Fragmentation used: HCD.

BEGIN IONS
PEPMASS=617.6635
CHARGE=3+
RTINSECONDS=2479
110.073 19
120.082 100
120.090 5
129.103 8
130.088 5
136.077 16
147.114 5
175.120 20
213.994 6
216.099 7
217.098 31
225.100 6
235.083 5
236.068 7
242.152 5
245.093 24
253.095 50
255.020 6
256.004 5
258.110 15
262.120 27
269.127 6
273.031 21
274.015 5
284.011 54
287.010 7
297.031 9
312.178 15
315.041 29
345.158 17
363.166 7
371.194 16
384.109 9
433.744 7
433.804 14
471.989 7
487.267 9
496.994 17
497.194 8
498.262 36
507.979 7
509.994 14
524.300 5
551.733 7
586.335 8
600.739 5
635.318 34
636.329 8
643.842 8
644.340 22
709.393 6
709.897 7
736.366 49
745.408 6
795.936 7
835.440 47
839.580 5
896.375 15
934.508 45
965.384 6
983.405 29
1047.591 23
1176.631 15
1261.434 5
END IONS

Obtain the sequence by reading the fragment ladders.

Charge 3+ and m/z 617.6635 put the neutral mass of the precursor at 1849.969 Da.

y series | from C-terminus | start H2O + H+ (19.018):
y1 175.120: +156.102 = R
y2 312.178: +137.058 = H
y3 498.262: +186.084 = W
y4 635.318: +137.056 = H
y5 736.366: +101.048 = T
y6 835.440: +99.074 = V
y7 934.508: +99.068 = V
y8 1047.591: +113.083 = L/I
y9 1176.631: +129.040 = E
Step from the final y ion to the whole peptide (MH+): 674.34 = a gap, not read here

Beginning at a proton (1.007), read the b ions from the N-terminus:
b2 262.120: +261.113 = perhaps F + N (order unknown)
b3 363.166: +101.046 = T

Given the precursor mass, the b ion at 363.166 and the y ion at 1176.631 break bonds that are 312.19 apart: a gap consistent with R + R

The steps fix [261.113 Da]T[312.19 Da]ELVVTHWHR, where a mass stands for residues that they leave open. Leu and Ile weigh the same, so both are written L.

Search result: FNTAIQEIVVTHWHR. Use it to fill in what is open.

261.113: FN, 261.111 by calculation
312.19: AIQ, 312.180 by calculation
Whole peptide: calculated 1849.959 Da, measured 1849.969.

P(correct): 99%
Assignments: 120.082 = imm F; 736.366 = y5; 835.440 = y6; 934.508 = y7; 498.262 = y3; 635.318 = y4; 262.120 = b2; 245.093 = b2-NH3; 1047.591 = y8; 644.340 = y10-NH3++; 175.120 = y1; 110.073 = imm H; 345.158 = b3-H2O; 371.194 = internal-IQE; 312.178 = y2; 258.110 = internal-QE; 1176.631 = y9; 643.842 = y10-H2O++; 709.897 = y11++ M+1; 363.166 = b3; 216.099 = internal-NT; 709.393 = y11++; 242.152 = internal-IQ; 524.300 = y8++